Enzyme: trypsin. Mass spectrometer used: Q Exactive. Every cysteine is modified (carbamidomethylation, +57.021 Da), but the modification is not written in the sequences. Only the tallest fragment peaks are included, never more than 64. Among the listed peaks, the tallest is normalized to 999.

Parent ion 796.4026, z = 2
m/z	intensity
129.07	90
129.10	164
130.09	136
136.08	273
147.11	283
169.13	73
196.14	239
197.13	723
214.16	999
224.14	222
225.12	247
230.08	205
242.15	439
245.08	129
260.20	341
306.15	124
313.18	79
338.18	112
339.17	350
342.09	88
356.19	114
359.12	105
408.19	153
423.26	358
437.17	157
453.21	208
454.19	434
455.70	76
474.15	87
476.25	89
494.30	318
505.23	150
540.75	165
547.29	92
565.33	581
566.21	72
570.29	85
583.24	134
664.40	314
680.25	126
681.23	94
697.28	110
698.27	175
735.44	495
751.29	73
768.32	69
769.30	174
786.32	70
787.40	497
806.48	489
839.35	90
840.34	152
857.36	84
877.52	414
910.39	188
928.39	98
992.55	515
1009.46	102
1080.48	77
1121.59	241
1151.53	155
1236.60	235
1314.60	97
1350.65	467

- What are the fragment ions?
  147.11 -> y1 +K, 260.20 -> y2 +I, 423.26 -> y3 +Y, 494.30 -> y4 +A, 565.33 -> y5 +A, 664.40 -> y6 +V, 735.44 -> y7 +A, 806.48 -> y8 +A, 877.52 -> y9 +A, 992.55 -> y10 +D, 1121.59 -> y11 +E, 1236.60 -> y12 +D, 1350.65 -> y13 +N, 242.15 -> b2 +QL, 356.19 -> b3 +N, 786.32 -> b7, 857.36 -> b8 +A, 928.39 -> b9 +A, 129.10 -> y1-H2O, 130.09 -> y1-NH3, 224.14 -> b2-H2O, 225.12 -> b2-NH3, 338.18 -> b3-H2O, 339.17 -> b3-NH3, 453.21 -> b4-H2O, 454.19 -> b4-NH3, 583.24 -> b5-NH3, 697.28 -> b6-H2O, 698.27 -> b6-NH3, 768.32 -> b7-H2O, 769.30 -> b7-NH3, 839.35 -> b8-H2O, 840.34 -> b8-NH3, 910.39 -> b9-H2O, 1009.46 -> b10-H2O, 1151.53 -> b12-H2O, 1314.60 -> b13-H2O, 214.16 -> a2, 787.40 -> p-H2O^2+, 230.08 -> internal-ND, 245.08 -> internal-DE, 306.15 -> internal-AAY, 313.18 -> internal-AAAV, 359.12 -> internal-NDE, 474.15 -> internal-NDED, 136.08 -> imm. Y

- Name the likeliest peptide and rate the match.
  QLNDEDAAAVAAYIK - 0.99

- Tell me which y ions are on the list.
  y1, y2, y3, y4, y5, y6, y7, y8, y9, y10, y11, y12 and y13.

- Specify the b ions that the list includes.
  b2, b3, b7, b8 and b9.

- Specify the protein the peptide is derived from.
  Cytochrome bc1 complex cytochrome c subunit (qcrC, Q0RFJ2), residues 247 to 261.